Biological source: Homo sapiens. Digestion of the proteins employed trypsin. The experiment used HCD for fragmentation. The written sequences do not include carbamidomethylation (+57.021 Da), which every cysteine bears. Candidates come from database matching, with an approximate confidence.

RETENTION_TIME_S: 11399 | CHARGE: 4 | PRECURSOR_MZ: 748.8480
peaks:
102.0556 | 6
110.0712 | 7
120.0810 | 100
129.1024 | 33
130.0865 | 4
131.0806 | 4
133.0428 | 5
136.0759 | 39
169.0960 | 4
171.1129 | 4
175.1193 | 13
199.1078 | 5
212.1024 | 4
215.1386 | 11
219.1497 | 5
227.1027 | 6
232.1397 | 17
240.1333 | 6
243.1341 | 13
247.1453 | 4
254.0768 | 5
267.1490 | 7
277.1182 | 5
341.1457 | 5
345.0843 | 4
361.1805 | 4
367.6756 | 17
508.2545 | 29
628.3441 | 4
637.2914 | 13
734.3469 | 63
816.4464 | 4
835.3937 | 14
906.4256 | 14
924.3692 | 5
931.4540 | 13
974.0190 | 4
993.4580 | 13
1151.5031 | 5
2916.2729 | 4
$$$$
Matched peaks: {"imm. E": 102.0556, "imm. F": 120.0810, "imm. C(cam)": 133.0428, "imm. Y": 136.0759, "int TP-CO": 171.1129, "y1+": 175.1193, "int TP": 199.1078, "int PN": 212.1024, "a2+": 215.1386, "int FV-CO": 219.1497, "int PE": 227.1027, "y2+": 232.1397, "b2+": 243.1341, "int FV": 247.1453, "int EF": 277.1182, "int PNE": 341.1457, "y3+": 361.1805, "y6++": 367.6756, "y4+": 508.2545, "y5+": 637.2914, "y6+": 734.3469, "y7+": 835.3937, "y8+": 906.4256, "b8+": 931.4540, "y9+": 993.4580}
Putative peptide: LEKPNEGYLEFFVDCSASATPEFEGR (fairly confident)
Theoretical neutral mass: 2991.3597 Da; Bond coverage: 11 of 25; From protein: Exosome complex component RRP42 (EXOSC7, Q15024); Position in protein: 71-96; Taxon: Homo sapiens; Neutral mass: 2991.363 Da; Stretches of unproven order: L1-E2, K3-Y8, L9-A17